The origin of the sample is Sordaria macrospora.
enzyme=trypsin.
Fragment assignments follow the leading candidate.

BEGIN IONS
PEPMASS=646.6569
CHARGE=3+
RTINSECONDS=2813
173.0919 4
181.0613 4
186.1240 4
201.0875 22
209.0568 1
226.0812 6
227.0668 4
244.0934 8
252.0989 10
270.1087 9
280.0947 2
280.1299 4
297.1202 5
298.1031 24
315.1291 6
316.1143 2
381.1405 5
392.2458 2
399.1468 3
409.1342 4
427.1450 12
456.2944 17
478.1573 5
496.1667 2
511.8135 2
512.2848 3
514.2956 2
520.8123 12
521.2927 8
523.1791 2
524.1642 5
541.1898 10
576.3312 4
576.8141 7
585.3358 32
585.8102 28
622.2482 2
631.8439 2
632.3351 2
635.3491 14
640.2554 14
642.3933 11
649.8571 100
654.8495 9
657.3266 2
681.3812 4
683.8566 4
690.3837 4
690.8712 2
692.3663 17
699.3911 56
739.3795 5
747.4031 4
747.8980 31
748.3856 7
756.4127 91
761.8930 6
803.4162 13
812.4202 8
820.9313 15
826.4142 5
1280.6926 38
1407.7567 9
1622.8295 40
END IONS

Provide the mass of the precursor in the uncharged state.
1936.949 Da, calculated as (m/z − 1.00728) × 3.

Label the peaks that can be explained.
ion	m/z
internal AE-CO	173.0919
internal AE	201.0875
b2-H2O	209.0568
internal EN-H2O	226.0812
b2	227.0668
internal EN	244.0934
a3	270.1087
b3-H2O	280.0947
internal AEN-H2O	297.1202
b3	298.1031
internal AEN	315.1291
internal DAE	316.1143
b4-H2O	409.1342
b4	427.1450
y7++	456.2944
y8-H2O++	511.8135
y8++	520.8123
b5-H2O	523.1791
b5-NH3	524.1642
b5	541.1898
y9-H2O++	576.3312
y9++	585.3358
b6-H2O	622.2482
b6	640.2554
y5	642.3933
y10++	649.8571
y11-H2O++	690.3837
y11-NH3++	690.8712
y11++	699.3911
y12-H2O++	747.4031
y12-NH3++	747.8980
y12++	756.4127
y13-NH3++	812.4202
y13++	820.9313
y10-H2O	1280.6926

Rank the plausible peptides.
[Gln->pyro-Glu]-QDAENVEEELRPLREK
Confidence: 99%

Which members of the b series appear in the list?
b2, b3, b4, b5 and b6.

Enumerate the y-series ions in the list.
y5, y7, y8, y9, y10, y11, y12 and y13.

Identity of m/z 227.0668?
The peak at m/z 227.0668 comes from b2, that is, the first 2 residues (QD), charge 1+.

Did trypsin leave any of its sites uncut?
The sequence shows 1: after R14.